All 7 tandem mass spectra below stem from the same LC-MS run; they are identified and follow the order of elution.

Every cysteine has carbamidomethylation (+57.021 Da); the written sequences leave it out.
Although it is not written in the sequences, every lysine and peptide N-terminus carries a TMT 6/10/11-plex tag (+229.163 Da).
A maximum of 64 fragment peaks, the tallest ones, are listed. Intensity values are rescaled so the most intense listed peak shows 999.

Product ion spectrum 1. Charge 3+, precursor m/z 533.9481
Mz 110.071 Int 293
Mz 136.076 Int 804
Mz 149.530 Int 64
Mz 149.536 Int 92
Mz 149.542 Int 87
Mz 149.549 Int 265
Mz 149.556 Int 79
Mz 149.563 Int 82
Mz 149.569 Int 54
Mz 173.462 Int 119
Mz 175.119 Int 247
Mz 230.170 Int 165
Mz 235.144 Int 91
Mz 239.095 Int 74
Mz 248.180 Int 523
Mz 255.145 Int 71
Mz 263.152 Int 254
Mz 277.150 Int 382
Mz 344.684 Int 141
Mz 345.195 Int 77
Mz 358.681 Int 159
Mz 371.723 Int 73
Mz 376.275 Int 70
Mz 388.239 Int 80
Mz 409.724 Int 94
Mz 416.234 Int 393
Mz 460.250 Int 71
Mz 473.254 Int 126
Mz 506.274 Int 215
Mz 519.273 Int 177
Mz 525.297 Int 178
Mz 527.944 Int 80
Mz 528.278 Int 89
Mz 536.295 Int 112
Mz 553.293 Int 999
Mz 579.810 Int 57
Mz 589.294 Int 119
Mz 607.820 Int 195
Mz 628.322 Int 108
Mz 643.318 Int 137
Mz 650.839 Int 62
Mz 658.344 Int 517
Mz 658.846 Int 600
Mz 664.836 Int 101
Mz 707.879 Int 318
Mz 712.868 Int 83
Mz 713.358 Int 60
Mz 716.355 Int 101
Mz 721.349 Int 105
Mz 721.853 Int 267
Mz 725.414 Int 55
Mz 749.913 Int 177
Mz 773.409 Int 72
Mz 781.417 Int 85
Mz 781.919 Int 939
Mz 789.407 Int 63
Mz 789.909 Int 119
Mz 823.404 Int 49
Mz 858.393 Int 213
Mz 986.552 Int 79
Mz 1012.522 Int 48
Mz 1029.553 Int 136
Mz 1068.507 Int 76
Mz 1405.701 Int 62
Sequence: DQLRPGDESTPR [probable, 90%]
Error: +0.6 ppm | Cleavages seen: 7 of 11 | From protein: Capping protein-inhibiting regulator of actin dynamics (CRACD, Q6ZU35) | Protein's organism: Homo sapiens | Observed mass: 1598.822 Da
Peak identities: y1 (175.119), y4 (460.250), y5 (589.294), y8 (858.393), y11++ (628.322), b1 (345.195), b2 (473.254), b4++ (371.723), b7++ (506.274), b10++ (664.836), b11++ (713.358), y2-NH3 (255.145), b4-NH3 (725.414), parent-H2O+++ (527.944), cleaved tag (230.170), parent-H2O+++ M+1 (528.278)

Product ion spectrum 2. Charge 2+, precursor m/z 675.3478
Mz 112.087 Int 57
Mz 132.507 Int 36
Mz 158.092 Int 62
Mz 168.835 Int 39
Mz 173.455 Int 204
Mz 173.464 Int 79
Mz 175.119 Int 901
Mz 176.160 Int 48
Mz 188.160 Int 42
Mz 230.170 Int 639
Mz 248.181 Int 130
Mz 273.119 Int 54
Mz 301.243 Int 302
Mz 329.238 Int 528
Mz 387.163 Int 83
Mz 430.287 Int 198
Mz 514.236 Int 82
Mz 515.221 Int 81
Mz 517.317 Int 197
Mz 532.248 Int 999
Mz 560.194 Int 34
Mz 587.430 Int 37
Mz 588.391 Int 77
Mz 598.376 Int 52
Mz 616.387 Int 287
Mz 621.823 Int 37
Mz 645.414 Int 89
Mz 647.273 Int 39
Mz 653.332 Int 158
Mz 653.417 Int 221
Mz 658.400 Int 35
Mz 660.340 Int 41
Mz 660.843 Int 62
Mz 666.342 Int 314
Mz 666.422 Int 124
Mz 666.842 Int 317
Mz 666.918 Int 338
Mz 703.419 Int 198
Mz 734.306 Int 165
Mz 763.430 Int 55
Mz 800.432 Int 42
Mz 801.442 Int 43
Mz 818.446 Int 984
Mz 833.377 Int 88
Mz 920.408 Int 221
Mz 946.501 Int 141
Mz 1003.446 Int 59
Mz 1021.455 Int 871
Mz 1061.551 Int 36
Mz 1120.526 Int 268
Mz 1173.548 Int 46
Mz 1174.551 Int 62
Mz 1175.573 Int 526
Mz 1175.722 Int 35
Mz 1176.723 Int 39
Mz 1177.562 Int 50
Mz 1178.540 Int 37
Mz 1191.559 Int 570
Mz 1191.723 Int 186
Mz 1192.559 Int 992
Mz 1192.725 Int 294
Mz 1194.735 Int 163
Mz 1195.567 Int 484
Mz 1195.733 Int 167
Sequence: VTSVSDQNDR [confident, 99%]
Error: +1.8 ppm | Cleavages seen: 8 of 9 | From protein: Serine/threonine-protein kinase WNK4 (WNK4, Q96J92) | Protein's organism: Homo sapiens | Observed mass: 1348.681 Da
Peak identities: y1 (175.119), y4 (532.248), y5 (647.273), y6 (734.306), y7 (833.377), y8 (920.408), y9 (1021.455), b1 (329.238), b2 (430.287), b3 (517.317), b4 (616.387), b5 (703.419), b6 (818.446), b7 (946.501), b9 (1175.573), y1-NH3 (158.092), y2-NH3 (273.119), y3-NH3 (387.163), y4-H2O (514.236), y4-NH3 (515.221), y9-H2O (1003.446), b4-H2O (598.376), b6-H2O (800.432), a1 (301.243), a4 (588.391), parent-H2O++ (666.342), immonium R-NH3 (112.087), cleaved tag (230.170), parent-H2O++ M+1 (666.842), b6-H2O M+1 (801.442)

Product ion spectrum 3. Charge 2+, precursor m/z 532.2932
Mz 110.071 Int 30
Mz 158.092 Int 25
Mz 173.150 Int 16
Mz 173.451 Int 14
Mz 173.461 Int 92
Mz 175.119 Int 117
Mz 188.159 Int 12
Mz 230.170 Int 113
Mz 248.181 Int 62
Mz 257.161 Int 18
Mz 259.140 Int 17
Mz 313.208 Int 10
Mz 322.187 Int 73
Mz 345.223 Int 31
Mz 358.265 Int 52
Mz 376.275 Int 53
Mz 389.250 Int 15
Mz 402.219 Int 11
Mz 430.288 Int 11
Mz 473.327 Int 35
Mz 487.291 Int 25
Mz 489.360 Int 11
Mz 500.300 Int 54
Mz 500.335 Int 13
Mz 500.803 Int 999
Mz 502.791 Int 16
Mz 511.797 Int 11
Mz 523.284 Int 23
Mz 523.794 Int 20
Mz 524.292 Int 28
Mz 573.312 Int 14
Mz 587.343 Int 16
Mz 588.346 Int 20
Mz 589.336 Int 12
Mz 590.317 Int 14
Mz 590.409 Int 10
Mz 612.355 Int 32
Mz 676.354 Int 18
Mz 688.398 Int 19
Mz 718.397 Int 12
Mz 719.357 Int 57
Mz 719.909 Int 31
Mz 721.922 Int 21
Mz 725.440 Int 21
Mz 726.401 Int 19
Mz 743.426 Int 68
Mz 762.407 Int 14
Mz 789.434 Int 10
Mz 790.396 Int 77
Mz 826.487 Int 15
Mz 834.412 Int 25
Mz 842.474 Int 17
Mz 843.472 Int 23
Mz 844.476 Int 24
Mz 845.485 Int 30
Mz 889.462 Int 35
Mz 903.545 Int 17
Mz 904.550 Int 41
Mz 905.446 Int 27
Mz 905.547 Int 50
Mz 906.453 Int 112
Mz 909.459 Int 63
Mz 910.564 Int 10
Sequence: SLCEAVR [probable, 90%]
Error: +2.2 ppm | Cleavages seen: 5 of 6 | From protein: Secreted frizzled-related protein 5 (SFRP5, Q5T4F7) | Protein's organism: Homo sapiens | Observed mass: 1062.572 Da
Peak identities: y1 (175.119), y3 (345.223), b2 (430.288), b3 (590.317), b4 (719.357), b5 (790.396), b6 (889.462), y1-NH3 (158.092), y2-NH3 (257.161), parent-H2O++ (523.284), cleaved tag (230.170)

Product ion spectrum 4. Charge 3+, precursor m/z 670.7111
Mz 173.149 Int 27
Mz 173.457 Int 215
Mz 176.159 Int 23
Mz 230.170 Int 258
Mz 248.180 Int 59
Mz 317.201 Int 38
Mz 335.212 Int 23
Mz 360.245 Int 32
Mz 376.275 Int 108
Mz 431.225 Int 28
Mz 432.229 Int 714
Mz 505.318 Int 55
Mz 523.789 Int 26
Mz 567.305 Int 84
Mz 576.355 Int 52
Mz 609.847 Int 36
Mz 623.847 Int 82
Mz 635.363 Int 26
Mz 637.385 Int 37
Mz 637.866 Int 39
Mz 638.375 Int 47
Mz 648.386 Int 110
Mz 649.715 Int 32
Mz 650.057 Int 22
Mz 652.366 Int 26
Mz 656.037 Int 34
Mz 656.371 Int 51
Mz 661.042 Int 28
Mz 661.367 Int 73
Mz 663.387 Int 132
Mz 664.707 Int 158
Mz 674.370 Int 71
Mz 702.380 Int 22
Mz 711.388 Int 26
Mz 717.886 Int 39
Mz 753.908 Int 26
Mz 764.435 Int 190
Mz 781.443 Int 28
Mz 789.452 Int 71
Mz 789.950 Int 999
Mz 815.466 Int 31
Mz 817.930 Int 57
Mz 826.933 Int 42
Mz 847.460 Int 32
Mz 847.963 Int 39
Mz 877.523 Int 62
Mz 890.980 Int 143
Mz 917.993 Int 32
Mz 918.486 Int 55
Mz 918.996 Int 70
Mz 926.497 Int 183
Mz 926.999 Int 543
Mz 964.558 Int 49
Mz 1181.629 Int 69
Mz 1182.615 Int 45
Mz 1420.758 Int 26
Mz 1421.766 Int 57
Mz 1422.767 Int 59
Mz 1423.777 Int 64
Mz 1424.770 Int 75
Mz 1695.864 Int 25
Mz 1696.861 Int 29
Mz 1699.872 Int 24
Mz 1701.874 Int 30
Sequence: SDPCKSLTSAEK [confident, 99%]
Error: +2.1 ppm | Cleavages seen: 9 of 11 | From protein: A-kinase anchor protein 4 (AKAP4, Q5JQC9) | Protein's organism: Homo sapiens | Observed mass: 2009.111 Da
Peak identities: y1 (376.275), y2 (505.318), y3 (576.355), y4 (663.387), y5 (764.435), y6 (877.523), y7 (964.558), y10++ (789.950), y11++ (847.460), b1 (317.201), b2 (432.229), b5++ (523.789), b6++ (567.305), b7++ (623.847), b8++ (674.370), b9++ (717.886), b11++ (817.930), y10-NH3++ (781.443), parent-H2O+++ (664.707), int(PCKS) (702.380), int(PCKSL) (815.466), cleaved tag (230.170), y11++ M+1 (847.963)

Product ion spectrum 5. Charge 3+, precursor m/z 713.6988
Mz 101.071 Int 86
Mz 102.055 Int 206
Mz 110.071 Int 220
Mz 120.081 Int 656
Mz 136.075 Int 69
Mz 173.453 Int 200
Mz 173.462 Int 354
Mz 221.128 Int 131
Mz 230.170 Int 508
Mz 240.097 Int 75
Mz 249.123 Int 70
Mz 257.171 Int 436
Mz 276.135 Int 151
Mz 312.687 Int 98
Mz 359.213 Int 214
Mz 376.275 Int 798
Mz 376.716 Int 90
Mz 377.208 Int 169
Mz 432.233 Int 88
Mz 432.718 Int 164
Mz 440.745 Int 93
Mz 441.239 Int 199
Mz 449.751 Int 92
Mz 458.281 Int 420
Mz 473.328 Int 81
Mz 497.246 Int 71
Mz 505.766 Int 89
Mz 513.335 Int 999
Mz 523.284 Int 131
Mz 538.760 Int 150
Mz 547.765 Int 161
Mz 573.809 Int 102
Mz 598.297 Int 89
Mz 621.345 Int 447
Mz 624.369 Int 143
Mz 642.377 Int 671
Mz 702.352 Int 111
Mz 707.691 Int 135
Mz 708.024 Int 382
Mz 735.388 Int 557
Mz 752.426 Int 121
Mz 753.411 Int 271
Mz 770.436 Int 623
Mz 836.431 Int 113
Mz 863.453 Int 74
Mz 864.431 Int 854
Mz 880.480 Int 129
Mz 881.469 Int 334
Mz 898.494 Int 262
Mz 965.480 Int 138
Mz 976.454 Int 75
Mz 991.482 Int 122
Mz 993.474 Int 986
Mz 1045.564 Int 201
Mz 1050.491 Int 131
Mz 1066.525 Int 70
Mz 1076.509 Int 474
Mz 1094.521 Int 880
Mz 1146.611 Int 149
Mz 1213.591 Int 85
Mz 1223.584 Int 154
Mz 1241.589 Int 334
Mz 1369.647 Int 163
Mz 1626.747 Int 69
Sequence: EVYNEETFQQEHK [confident, 99%]
Error: +2.8 ppm | Cleavages seen: 12 of 12 | From protein: Testis anion transporter 1 (SLC26A8, Q96RN1) | Protein's organism: Homo sapiens | Observed mass: 2138.075 Da
Peak identities: y1 (376.275), y2 (513.335), y2++ (257.171), y3 (642.377), y4 (770.436), y5 (898.494), y5++ (449.751), y6 (1045.564), y6++ (523.284), y7 (1146.611), y7++ (573.809), b1 (359.213), b2 (458.281), b3 (621.345), b4 (735.388), b5 (864.431), b6 (993.474), b7 (1094.521), b8 (1241.589), b9 (1369.647), b11 (1626.747), y3-H2O (624.369), y3-H2O++ (312.687), y4-H2O (752.426), y4-NH3 (753.411), y4-H2O++ (376.716), y4-NH3++ (377.208), y5-H2O (880.480), y5-NH3 (881.469), y5-H2O++ (440.745), y5-NH3++ (441.239), b6-NH3 (976.454), b7-H2O (1076.509), b8-H2O (1223.584), a5 (836.431), a6 (965.480), a7 (1066.525), a8 (1213.591), parent-H2O+++ (707.691), parent-NH3+++ (708.024), int(TF-CO) (221.128), int(TF) (249.123), int(FQ) (276.135), immonium Q (101.071), immonium E (102.055), immonium H (110.071), immonium F (120.081), immonium Y (136.075), cleaved tag (230.170)

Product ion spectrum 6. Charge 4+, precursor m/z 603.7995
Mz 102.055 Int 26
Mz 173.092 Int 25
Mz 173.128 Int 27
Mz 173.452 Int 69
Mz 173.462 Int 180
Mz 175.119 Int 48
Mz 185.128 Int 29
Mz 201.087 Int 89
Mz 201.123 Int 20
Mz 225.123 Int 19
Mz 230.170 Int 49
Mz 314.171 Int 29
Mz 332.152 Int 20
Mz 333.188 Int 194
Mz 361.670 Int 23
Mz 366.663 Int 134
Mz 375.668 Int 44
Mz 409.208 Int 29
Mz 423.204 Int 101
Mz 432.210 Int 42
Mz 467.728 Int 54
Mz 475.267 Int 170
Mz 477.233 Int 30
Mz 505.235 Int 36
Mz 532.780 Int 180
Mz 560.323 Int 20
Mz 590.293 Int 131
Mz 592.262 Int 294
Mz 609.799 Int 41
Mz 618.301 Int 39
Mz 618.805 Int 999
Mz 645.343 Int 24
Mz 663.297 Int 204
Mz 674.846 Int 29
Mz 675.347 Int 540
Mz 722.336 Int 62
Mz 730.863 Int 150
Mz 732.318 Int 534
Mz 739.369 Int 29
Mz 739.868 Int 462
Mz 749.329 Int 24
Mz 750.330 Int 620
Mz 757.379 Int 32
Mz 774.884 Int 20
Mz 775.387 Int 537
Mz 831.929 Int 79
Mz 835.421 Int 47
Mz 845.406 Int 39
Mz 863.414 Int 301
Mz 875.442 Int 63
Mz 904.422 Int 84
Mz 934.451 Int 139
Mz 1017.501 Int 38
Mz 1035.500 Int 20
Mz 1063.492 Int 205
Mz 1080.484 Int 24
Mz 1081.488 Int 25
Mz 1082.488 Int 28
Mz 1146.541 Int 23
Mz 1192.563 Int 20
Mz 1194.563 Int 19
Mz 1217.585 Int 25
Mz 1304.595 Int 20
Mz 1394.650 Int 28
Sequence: SCDASLAELGDDKSGDASR [confident, 99%]
Error: +2.0 ppm | Cleavages seen: 14 of 18 | From protein: A-kinase anchor protein 3 (AKAP3, O75969) | Protein's organism: Homo sapiens | Observed mass: 2411.169 Da
Peak identities: y1 (175.119), y3 (333.188), y5 (505.235), y7++ (475.267), y8++ (532.780), y9++ (590.293), y10++ (618.805), y11++ (675.347), y12++ (739.868), y13++ (775.387), y14++ (831.929), y15++ (875.442), b2 (477.233), b3 (592.262), b4 (663.297), b5 (750.330), b6 (863.414), b7 (934.451), b8 (1063.492), y10-H2O++ (609.799), y12-H2O++ (730.863), b5-H2O (732.318), b6-H2O (845.406), a5 (722.336), a6 (835.421), a8 (1035.500), int(AE-CO) (173.092), int(SL-CO) (173.128), int(LA) (185.128), int(AE) (201.087), int(SL) (201.123), int(LAE) (314.171), int(DKS) (560.323), int(GDDK) (645.343), immonium E (102.055), cleaved tag (230.170)

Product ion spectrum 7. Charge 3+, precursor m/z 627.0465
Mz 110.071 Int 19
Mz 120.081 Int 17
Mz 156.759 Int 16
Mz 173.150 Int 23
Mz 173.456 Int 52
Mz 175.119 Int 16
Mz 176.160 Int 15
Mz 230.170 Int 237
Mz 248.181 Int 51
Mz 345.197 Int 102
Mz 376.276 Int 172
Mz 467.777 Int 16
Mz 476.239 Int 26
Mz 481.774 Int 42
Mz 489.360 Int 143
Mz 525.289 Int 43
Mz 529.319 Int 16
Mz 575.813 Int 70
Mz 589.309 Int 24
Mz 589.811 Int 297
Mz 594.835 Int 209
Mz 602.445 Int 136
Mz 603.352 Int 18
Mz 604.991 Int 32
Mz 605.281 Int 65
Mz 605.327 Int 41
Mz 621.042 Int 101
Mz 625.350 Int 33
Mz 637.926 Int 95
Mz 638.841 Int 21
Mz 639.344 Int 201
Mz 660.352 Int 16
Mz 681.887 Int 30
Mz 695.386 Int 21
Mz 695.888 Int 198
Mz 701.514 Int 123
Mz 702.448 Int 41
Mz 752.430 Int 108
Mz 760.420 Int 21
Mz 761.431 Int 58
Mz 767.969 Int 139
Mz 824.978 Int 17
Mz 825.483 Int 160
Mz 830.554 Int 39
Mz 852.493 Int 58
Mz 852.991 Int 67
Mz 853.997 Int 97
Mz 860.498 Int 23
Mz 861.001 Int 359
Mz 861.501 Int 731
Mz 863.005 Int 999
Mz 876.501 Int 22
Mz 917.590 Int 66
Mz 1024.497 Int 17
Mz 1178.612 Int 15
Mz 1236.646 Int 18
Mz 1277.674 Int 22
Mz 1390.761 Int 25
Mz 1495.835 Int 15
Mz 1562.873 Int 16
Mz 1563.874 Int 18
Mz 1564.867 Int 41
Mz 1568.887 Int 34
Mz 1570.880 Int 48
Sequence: DMEKSEVLLK [confident, 99%]
Error: +3.8 ppm | Cleavages seen: 9 of 9 | From protein: Tektin-like protein 1 (TEKTL1, Q8IYK2) | Protein's organism: Homo sapiens | Observed mass: 1878.118 Da
Peak identities: y1 (376.276), y2 (489.360), y3 (602.445), y4 (701.514), y5 (830.554), y6 (917.590), y7++ (637.926), y8++ (702.448), y9++ (767.969), b1 (345.197), b2 (476.239), b3 (605.281), b4++ (481.774), b5++ (525.289), b6 (1178.612), b6++ (589.811), b7 (1277.674), b7++ (639.344), b8 (1390.761), b8++ (695.888), b9++ (752.430), parent-H2O+++ (621.042), cleaved tag (230.170)

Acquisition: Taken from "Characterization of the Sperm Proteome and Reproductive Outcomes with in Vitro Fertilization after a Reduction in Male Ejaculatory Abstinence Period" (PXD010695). The sample was sourced from Homo sapiens. Recorded for this sample: material: sperm from semen; clinical group: normal. For digestion, trypsin was used. Recorded with HCD fragmentation (instrument: Orbitrap Fusion).